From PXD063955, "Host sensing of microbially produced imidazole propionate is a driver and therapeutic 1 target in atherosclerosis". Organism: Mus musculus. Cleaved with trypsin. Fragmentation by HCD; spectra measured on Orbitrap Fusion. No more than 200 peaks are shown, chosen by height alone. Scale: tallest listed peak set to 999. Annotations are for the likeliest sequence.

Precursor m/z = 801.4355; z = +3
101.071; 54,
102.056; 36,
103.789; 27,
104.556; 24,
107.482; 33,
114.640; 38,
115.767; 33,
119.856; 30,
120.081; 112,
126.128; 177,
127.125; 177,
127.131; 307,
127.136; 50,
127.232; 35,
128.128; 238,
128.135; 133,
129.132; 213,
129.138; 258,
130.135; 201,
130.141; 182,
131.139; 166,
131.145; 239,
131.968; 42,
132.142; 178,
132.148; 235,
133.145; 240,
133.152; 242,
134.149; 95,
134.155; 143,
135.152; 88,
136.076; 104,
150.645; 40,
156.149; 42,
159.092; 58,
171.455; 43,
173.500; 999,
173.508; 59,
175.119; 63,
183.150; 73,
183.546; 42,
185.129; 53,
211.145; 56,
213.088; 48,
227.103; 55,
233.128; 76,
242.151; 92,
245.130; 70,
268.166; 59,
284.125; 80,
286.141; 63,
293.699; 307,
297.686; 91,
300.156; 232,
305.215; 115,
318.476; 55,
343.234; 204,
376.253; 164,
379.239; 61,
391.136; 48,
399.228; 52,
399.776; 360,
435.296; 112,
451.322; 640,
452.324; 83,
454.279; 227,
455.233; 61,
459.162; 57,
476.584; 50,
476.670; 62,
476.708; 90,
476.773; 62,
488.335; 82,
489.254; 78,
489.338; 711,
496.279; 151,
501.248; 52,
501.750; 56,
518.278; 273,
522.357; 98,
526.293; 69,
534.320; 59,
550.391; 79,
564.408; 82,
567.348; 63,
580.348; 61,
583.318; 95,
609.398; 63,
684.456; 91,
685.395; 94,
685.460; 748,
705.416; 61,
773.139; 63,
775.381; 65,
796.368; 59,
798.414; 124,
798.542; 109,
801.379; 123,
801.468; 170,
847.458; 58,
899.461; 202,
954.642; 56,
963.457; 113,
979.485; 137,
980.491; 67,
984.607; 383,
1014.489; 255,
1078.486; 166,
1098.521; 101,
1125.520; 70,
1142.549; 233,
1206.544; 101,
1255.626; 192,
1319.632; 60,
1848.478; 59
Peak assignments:
m/z 101.071: immonium Q
m/z 102.056: immonium E
m/z 126.128: tag reporter
m/z 127.125: tag reporter
m/z 127.131: tag reporter
m/z 127.136: tag reporter
m/z 128.128: tag reporter
m/z 128.135: tag reporter
m/z 129.132: tag reporter
m/z 129.138: tag reporter
m/z 130.135: tag reporter
m/z 130.141: tag reporter
m/z 131.139: tag reporter
m/z 131.145: tag reporter
m/z 132.142: tag reporter
m/z 132.148: tag reporter
m/z 133.145: tag reporter
m/z 133.152: tag reporter
m/z 134.149: tag reporter
m/z 134.155: tag reporter
m/z 135.152: tag reporter
m/z 175.119: y1
m/z 286.141: internal ADV
m/z 300.156: internal LAD
m/z 305.215: cleaved tag
m/z 376.253: b1
m/z 399.228: internal VLAD
m/z 454.279: y4-CH4SO
m/z 489.338: b2
m/z 496.279: internal PVLAD
m/z 501.248: y4-NH3
m/z 518.278: y4
m/z 583.318: y5-CH4SO
m/z 685.460: b4
m/z 775.381: y6
m/z 798.414: y7-CH4SO
m/z 798.542: b5
m/z 899.461: y8-CH4SO
m/z 963.457: y8
m/z 984.607: b7
m/z 1014.489: y9-CH4SO
m/z 1078.486: y9
m/z 1142.549: y10-CH4SO
m/z 1206.544: y10
m/z 1255.626: y11-CH4SO
m/z 1319.632: y11
Putative peptide: (tmtpro)-AIPVLADVLQDTSQEPM(ox)VR
Confidence: 0.99
Could also be: -
Calculated monoisotopic mass: 2401.2848 Da
Error: -0.0 ppm
Matched intensity: 56%
Backbone bonds with an ion: 12 of 18
From protein: Deoxyhypusine hydroxylase (Dohh, Q99LN9)
Residues: 70-88
Protein's organism: Mus musculus
Neutral mass: 2401.285 Da
Order not fixed by the main ion series: P3-V4, A6-D7, T12-S13, Q14-E15, P16-V18